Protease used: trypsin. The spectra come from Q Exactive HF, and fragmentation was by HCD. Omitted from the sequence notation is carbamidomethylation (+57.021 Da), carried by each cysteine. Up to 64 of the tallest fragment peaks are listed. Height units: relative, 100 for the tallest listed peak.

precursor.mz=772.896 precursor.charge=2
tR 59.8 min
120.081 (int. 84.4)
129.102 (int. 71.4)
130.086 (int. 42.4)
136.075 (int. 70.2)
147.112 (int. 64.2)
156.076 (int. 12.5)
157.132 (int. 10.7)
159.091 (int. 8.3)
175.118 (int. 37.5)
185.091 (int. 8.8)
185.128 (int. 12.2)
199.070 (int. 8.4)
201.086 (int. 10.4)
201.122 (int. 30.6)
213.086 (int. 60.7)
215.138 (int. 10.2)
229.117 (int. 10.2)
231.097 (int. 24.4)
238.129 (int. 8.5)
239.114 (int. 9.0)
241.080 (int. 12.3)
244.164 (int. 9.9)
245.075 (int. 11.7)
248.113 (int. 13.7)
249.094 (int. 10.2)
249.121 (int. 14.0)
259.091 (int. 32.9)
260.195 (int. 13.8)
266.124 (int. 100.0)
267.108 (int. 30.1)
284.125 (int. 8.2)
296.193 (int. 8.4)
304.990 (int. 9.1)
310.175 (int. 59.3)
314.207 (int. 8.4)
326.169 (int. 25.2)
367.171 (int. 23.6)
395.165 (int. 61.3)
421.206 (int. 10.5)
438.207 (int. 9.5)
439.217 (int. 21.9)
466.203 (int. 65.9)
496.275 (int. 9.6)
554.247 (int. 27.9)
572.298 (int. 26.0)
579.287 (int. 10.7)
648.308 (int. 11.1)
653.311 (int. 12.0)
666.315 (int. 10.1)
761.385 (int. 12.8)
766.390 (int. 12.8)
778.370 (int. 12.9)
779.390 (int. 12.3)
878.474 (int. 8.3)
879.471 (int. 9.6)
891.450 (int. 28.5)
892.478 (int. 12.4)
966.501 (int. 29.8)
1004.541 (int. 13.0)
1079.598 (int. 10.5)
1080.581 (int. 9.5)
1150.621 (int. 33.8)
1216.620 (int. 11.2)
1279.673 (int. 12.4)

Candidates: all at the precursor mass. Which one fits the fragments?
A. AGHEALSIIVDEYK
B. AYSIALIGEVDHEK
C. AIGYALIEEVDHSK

AGHEALSIIVDEYK, choice A. The b and y ion matches total 19 for A, 1 for B and 2 for C.

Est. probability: 0.99
Interpreted peaks:
266.124	b3
129.102	y1-H2O
136.075	imm Y
466.203	b5
147.112	y1
395.165	b4
310.175	y2
130.086	y1-NH3
1150.621	y10
201.122	int. LS
267.108	int. HE
966.501	y8
554.247	y4
367.171	a4
439.217	y3
248.113	b3-H2O
761.385	b8-H2O
766.390	y6
1279.673	y11
892.478	b9
779.390	b8
185.128	int. AL
653.311	y5
245.075	int. DE
648.308	b7-H2O
157.132	int. AL-CO
579.287	b6
421.206	y3-H2O
1079.598	y9
201.086	int. EA
666.315	b7
496.275	b10^2+
879.471	y7
438.207	a5
239.114	int. HE-CO
238.129	a3
314.207	int. LSI
296.193	int. LSI-H2O